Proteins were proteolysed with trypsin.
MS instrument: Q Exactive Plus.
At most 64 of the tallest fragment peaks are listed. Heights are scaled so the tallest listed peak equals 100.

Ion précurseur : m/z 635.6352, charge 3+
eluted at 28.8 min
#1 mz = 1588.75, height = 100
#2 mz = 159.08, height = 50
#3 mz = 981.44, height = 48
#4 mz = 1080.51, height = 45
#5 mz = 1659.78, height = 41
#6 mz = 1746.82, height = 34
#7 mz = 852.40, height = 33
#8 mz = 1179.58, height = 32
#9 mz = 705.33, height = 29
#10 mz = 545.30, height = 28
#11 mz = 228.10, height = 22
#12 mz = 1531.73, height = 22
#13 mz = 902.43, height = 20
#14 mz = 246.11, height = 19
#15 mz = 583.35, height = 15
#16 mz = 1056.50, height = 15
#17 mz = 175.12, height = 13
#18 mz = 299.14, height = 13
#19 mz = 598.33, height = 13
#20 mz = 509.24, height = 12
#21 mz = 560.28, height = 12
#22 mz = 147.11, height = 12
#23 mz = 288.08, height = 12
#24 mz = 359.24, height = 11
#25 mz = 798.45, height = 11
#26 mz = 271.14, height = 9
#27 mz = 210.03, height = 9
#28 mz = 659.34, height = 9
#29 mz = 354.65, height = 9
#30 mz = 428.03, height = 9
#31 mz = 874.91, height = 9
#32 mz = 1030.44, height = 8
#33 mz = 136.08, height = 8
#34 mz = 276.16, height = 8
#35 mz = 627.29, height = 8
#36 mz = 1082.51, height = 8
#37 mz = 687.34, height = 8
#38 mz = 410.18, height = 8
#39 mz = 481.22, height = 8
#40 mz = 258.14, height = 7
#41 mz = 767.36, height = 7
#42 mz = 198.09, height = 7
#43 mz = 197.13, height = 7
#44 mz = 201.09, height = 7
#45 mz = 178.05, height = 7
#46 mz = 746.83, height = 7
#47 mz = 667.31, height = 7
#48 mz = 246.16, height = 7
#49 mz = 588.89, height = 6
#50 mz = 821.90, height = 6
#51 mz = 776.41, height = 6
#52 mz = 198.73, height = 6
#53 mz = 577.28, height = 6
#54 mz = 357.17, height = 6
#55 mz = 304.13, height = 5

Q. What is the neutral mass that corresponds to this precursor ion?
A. It is 1903.884 Da, since (m/z − 1.00728) × 3 gives that value.

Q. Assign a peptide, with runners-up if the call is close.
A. TGSAGGTGHVVEFC[+57.0215]GEAIR
P(correct): 0.99

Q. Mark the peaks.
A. y15 (1588.75); b2 (159.08); y8 (981.44); y9 (1080.51); y16 (1659.78); y17 (1746.82); y7 (852.40); y10 (1179.58); y6 (705.33); y5 (545.30); b3-H2O (228.10); y14 (1531.73); y18++ (902.43); b3 (246.11); y1 (175.12); b4-H2O (299.14); y3 (359.24); b9-H2O++ (354.65); y12++ (687.34); int(EA) (201.09)

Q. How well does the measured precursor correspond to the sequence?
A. Calculation gives m/z 635.6355, hence an error of -0.5 ppm.